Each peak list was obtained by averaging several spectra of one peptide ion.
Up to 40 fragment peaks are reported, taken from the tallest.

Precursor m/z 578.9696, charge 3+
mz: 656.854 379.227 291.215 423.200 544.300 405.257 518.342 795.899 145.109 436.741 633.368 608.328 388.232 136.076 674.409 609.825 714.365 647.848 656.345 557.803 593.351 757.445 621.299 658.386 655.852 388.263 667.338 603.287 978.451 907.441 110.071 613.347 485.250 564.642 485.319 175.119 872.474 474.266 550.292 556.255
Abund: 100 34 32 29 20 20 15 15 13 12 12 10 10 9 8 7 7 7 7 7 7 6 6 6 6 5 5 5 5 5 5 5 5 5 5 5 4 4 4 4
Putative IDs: {"(+144.10)-YDPTIEDFYRK(+144.10)": "very strong, 99%"}
Mods: an iTRAQ 4-plex tag on the N-terminus and an iTRAQ 4-plex tag on K11; Formula: C75[13C]6H119N17[15N]2O23; Calculated monoisotopic mass: 1733.8868 Da; Intensity explained: 63%; Bond coverage: 7 of 10; Order taken from the database: I5-E6, F8-R10
Fragment annotation:
ion	m/z
Y immonium	136.076
tag ion	145.109
y_1	291.215
y_4^2	379.227
b_2	423.200
y_5^2	436.741
internal PTIED	556.255
y_7^2	557.803
y_3-NH3	593.351
b_4-H2O	603.287
y_8^2	608.328
b_4	621.299
y_9-H2O^2	647.848
y_9^2	656.854
y_10^2	714.365
y_4	757.445
y_5	872.474
b_7	978.451

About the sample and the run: The sample was obtained from Plasmodium falciparum. Fragmentation type: HCD.